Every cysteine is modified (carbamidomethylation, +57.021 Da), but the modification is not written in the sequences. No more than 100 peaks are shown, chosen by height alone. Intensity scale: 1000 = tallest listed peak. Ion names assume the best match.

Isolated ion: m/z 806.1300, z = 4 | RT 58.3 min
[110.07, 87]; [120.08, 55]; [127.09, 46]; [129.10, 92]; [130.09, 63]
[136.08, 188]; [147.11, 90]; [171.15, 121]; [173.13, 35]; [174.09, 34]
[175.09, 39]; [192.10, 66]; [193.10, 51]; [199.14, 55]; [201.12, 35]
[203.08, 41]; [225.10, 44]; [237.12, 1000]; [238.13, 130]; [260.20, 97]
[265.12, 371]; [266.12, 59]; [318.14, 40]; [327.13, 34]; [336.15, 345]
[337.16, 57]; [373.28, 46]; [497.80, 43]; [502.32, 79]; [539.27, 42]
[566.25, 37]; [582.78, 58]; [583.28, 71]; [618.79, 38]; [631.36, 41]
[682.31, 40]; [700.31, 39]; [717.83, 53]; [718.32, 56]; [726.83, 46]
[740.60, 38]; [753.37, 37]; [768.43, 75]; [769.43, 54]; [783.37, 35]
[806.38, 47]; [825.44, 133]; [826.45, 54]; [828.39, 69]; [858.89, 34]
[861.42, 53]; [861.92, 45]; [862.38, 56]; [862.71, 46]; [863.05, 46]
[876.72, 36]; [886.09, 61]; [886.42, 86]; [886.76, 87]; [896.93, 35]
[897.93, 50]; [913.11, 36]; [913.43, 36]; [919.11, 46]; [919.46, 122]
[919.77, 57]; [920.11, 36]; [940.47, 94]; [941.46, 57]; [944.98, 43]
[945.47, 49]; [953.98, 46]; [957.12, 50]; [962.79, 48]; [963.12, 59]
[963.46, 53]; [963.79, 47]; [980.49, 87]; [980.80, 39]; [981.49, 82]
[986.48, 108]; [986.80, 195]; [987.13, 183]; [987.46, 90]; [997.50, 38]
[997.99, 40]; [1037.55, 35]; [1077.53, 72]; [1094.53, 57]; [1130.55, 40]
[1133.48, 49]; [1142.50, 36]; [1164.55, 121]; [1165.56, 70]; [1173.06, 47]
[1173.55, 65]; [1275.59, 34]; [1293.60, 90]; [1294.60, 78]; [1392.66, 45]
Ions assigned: y1+ at 147.11, y2+ at 260.20, y3+ at 373.28, y4+ at 502.32, y5+ at 631.36, y6+ at 768.43, y7+ at 825.44, y8+ at 940.47, y9+ at 1077.53, y9++ at 539.27, y10+ at 1164.55, y10++ at 582.78, y11+ at 1293.60, y12+ at 1392.66, y13++ at 753.37, y15++ at 861.42, y16++ at 896.93, y22++ at 1173.06, y25+++ at 886.09, y26+++ at 919.11, y27+++ at 962.79, y28+++ at 986.48, b2+ at 265.12, b3+ at 336.15, b5+ at 566.25, b17++ at 858.89, y1-H2O+ at 129.10, y1-NH3+ at 130.09, y11-H2O+ at 1275.59, y17-NH3++ at 944.98, b3-H2O+ at 318.14, a2+ at 237.12, int(SL-CO) at 173.13, int(AM-CO) at 175.09, int(SL) at 201.12, int(AM) at 203.08, int(SH) at 225.10, imm H at 110.07, imm Y at 136.08, a2+ M+1 at 238.13, b2+ M+1 at 266.12, b3+ M+1 at 337.16, y10++ M+1 at 583.28, y6+ M+1 at 769.43, y7+ M+1 at 826.45, y15++ M+1 at 861.92, y27+++ M+1 at 963.12, y27+++ M+2 at 963.46, y27+++ M+3 at 963.79, y10+ M+1 at 1165.56, y11+ M+1 at 1294.60
Peptide matches:
1. TYAMVSSHSAGHSLASELVESHDGHEEIIK: secure, 99%
Mods: none
Chemical formula: C137H213N39O49S
Theoretical neutral mass: 3220.5095 Da
Precursor mass error: -5.8 ppm
Share of listed intensity explained: 62%
Protein's organism: Homo sapiens
Neutral mass: 3220.491 Da
Order not shown by the fragments: T1-Y2, S6-H8, S9-L14, S16-E17

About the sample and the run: The sample under study is from Homo sapiens. The protease used was trypsin. The technique used to fragment the peptides was HCD.